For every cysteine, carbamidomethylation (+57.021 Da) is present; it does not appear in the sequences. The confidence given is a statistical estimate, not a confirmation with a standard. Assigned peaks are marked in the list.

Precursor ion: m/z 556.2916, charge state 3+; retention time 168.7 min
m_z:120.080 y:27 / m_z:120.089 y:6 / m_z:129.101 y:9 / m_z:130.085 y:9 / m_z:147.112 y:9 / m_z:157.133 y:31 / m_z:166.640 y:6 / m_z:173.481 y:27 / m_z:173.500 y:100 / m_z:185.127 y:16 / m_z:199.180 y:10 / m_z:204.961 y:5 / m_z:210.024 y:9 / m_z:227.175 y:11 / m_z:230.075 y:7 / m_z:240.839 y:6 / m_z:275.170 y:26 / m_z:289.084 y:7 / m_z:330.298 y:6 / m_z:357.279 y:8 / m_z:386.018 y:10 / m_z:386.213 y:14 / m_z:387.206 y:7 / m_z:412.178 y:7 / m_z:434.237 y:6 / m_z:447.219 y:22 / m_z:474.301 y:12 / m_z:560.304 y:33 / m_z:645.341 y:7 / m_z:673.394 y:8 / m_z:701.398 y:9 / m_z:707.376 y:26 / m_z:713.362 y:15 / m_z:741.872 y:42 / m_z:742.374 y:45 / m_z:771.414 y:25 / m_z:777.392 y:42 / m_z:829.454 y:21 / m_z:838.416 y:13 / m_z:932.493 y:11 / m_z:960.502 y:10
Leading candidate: not identified
Measured neutral mass: 1665.853 Da

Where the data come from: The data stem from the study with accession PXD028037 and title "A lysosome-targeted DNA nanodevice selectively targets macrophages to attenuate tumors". Sample: Mus musculus. Enzyme used for proteolysis: trypsin. Fragment spectra were generated by HCD and measured on Orbitrap Fusion Lumos.